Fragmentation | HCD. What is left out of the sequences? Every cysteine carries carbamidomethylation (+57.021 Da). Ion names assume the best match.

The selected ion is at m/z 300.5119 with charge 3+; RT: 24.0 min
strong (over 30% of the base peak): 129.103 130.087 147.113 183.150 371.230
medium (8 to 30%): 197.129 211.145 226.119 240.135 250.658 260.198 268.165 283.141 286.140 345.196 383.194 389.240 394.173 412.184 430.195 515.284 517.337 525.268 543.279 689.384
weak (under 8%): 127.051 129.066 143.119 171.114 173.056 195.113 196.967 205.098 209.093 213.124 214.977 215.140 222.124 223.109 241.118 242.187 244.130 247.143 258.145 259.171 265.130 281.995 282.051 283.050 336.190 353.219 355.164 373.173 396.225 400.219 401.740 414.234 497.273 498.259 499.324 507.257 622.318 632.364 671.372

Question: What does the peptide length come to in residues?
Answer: It contains 8 residues.

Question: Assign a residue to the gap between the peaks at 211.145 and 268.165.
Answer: Measured gap 57.020 versus residue mass 57.021: a match to glycine (G).

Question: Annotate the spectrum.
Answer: 129.10 = y(1)-H2O, 130.09 = y(1)-NH3, 143.12 = int. LG-CO, 147.11 = y(1), 171.11 = int. LG, 173.06 = int. GD, 183.15 = a(2), 211.15 = b(2), 240.14 = int. KE-H2O, 242.19 = y(2)-H2O, 244.13 = int. DK, 247.14 = b(5)-H2O²⁺, 250.66 = y(4)-NH3²⁺, 258.15 = int. KE, 259.17 = y(4)²⁺, 260.20 = y(2), 268.17 = b(3), 286.14 = int. LGD, 336.19 = y(6)-H2O²⁺, 345.20 = y(6)²⁺, 355.16 = int. DKE-H2O, 371.23 = y(3)-H2O, 373.17 = int. DKE, 383.19 = b(4), 389.24 = y(3), 401.74 = y(7)²⁺, 414.23 = int. LGDK, 430.20 = int. GDKE, 499.32 = y(4)-H2O, 517.34 = y(4), 622.32 = b(6)-H2O, 632.36 = y(5), 671.37 = y(6)-H2O, 689.38 = y(6)

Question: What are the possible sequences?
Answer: PLGDKEIK, 99%

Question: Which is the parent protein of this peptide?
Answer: Disabled homolog 2 (DAB2, P98082), residues 642 to 649.

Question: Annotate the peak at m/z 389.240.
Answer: The ion at m/z 389.240 is y(3), corresponding to the last 3 residues (EIK), charge 1+.